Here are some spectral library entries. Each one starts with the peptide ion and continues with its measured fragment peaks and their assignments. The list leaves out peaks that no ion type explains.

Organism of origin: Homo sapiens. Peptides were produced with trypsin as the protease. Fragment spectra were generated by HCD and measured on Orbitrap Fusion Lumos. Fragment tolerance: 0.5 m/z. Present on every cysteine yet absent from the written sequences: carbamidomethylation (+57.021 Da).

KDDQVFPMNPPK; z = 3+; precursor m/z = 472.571
147.1 [12] "y1"
244.1 [41] "y2 or b2"
323.1 [5] "y3-H2O"
341.2 [100] "y3"
359.0 [10] "b3"
455.1 [31] "y4"
456.2 [7] "y4 iso1"
487.1 [24] "b4"
558.2 [17] "a5"
568.3 [11] "y5-H2O or b5-H2O"
569.2 [28] "b5-NH3 or y5-NH3"
586.3 [81] "y5 or b5"
683.3 [95] "y6"
684.3 [45] "y6 iso1"
733.2 [18] "b6"
734.3 [5] "b6 iso1"
830.4 [15] "y7 or b7"
Reliability: 99%

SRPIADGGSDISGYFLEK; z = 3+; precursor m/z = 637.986
244.2 [37] "b2"
276.2 [12] "y2"
341.2 [8] "b3"
389.2 [13] "y3"
454.3 [20] "b4"
525.3 [16] "b5"
536.3 [18] "y4 or y9 2+"
578.9 [15] "b12 2+"
640.2 [25] "b6"
697.3 [15] "b7"
698.4 [8] "b7 iso1"
699.3 [10] "y5"
754.3 [18] "b8"
756.4 [41] "y6"
757.3 [18] "y6 iso1"
841.4 [13] "b9"
843.4 [85] "y7"
844.4 [39] "y7 iso1"
956.4 [100] "y8 or b10"
1071.6 [14] "y9"
1072.5 [10] "y9 iso1"
Reliability: 99%